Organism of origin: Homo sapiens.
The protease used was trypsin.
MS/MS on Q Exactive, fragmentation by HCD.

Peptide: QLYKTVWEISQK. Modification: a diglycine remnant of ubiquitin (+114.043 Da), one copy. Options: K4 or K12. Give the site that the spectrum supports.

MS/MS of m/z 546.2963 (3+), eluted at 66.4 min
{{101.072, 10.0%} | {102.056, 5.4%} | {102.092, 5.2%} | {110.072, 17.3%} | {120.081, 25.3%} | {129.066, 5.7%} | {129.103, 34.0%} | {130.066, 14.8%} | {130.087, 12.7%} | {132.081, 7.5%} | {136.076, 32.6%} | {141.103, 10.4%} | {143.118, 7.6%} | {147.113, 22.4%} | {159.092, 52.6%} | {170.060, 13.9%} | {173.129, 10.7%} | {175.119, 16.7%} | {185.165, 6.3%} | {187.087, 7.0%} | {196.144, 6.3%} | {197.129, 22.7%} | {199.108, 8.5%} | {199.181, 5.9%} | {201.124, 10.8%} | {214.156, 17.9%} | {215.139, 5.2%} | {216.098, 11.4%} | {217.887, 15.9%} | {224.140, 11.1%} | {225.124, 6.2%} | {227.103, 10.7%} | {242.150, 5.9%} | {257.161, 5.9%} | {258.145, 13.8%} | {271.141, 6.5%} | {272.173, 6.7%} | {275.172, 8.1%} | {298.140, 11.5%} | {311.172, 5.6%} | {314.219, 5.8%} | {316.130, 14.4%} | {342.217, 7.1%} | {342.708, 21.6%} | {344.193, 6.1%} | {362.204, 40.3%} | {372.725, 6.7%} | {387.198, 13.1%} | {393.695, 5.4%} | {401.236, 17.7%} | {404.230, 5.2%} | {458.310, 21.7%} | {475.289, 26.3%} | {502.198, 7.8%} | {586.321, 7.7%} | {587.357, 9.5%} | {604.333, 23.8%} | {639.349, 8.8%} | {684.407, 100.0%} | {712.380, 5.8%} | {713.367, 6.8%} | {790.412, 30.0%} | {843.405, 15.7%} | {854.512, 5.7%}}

K4 accounts for y3 at 362.204, y4 at 475.289 and y6 at 790.412, which K12 cannot do. The residue carrying it is K4: QLYK(gg)TVWEISQK.

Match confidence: 0.99
Fragment assignments: 147.113: y1 | 275.172: y2 | 362.204: y3 | 475.289: y4 | 604.333: y5 | 790.412: y6 | 242.150: b2 | 129.103: y1-H2O | 130.087: y1-NH3 | 257.161: y2-H2O | 258.145: y2-NH3 | 344.193: y3-H2O | 586.321: y5-H2O | 224.140: b2-H2O | 225.124: b2-NH3 | 101.072: a1 | 214.156: a2 | 102.056: imm(E) | 136.076: imm(Y) | 159.092: imm(W)